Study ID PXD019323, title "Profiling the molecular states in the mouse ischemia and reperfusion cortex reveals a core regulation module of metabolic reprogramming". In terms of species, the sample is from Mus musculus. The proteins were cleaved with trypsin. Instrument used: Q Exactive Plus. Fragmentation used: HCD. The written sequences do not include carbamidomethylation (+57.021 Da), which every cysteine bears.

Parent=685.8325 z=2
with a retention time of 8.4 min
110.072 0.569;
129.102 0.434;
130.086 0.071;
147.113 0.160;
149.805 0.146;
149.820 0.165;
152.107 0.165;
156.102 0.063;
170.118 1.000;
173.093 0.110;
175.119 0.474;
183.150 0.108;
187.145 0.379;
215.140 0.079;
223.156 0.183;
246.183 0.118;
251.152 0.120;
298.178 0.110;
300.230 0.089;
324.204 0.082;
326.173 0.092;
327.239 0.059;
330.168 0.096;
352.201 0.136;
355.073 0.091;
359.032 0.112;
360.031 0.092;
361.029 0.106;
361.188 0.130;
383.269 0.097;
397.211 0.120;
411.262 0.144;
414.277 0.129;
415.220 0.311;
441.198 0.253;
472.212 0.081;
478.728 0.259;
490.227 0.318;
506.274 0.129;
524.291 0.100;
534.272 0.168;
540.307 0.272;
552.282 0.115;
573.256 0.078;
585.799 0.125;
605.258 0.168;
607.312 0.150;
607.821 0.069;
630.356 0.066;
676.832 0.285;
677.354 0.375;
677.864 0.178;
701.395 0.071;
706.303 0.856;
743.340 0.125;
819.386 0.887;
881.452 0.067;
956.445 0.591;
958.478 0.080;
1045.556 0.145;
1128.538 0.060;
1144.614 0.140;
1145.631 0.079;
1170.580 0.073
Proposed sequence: EAK(+86.04)HITDEADR
P(correct): 0.90
Elemental formula: C56H91N17O23
Monoisotopic mass: 1369.6474 Da
Mass error: +2.2 ppm
Backbone bonds with an ion: 8 of 10
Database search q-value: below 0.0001
From protein: Tropomyosin alpha-4 chain (Tpm4, Q6IRU2)
Species: Mus musculus
Annotated peaks:
110.072,Imm-H
173.093,a2
175.119,y1
187.145,internal-IT-CO
215.140,internal-IT
223.156,internal-HI-CO
251.152,internal-HI
324.204,internal-K(+86.04)H-CO
330.168,internal-ITD
352.201,internal-K(+86.04)H
361.188,y3
397.211,b3-H2O
415.220,b3
472.212,y4-H2O
478.728,y8²⁺
490.227,y4
534.272,b4-H2O
552.282,b4
585.799,y9²⁺
605.258,y5
676.832,prec-H2O²⁺
706.303,y6
819.386,y7
881.452,b7
956.445,y8
1170.580,y9